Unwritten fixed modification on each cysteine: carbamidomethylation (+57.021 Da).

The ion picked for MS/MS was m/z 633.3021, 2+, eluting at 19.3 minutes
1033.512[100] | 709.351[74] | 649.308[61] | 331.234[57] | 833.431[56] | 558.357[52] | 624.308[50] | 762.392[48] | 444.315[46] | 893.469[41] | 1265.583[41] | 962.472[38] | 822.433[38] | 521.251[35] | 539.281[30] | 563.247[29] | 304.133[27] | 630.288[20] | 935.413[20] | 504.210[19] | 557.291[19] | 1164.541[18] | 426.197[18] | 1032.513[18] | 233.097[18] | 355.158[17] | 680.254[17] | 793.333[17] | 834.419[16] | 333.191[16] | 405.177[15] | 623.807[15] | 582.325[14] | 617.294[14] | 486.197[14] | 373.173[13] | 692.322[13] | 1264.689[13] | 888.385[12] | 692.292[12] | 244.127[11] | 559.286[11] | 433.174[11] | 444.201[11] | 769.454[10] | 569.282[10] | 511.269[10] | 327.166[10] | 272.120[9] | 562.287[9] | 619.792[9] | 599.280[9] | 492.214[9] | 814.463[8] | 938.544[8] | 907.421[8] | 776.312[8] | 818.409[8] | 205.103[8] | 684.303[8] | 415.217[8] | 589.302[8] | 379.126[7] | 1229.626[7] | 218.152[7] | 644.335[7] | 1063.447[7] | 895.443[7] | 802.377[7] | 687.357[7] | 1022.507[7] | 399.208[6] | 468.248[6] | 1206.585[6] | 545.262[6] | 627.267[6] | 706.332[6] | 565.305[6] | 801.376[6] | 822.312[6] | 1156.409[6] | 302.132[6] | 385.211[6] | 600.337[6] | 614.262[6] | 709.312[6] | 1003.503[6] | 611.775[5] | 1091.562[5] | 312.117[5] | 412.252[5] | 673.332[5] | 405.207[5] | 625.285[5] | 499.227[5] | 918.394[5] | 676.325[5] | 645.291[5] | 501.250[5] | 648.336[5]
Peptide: TMAEAIQGMWK, high
PTMs: none
Theoretical neutral mass: 1264.5944 Da
Intensity explained: 32%
Cleavages seen: 9 of 10
Protein match: 4-phytase (Amuc_0145, B2ULU5)
Location: 467-477
Taxon: Akkermansia muciniphila
Order not fixed by the main ion series: W10-K11
Ion assignments:
205.10: a2
233.10: b2
304.13: b3
333.19: y2
405.18: a4
433.17: b4
486.20: b5-H2O
504.21: b5
521.25: y4
589.30: a6
599.28: b6-H2O
617.29: b6
649.31: y5
762.39: y6
802.38: b8
833.43: y7
962.47: y8
1033.51: y9
1164.54: y10

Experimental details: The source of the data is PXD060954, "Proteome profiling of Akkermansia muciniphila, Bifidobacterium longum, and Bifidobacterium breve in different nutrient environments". Organism: Akkermansia muciniphila ATCC BAA-835. Protein digestion was performed with trypsin. Measured on timsTOF Pro.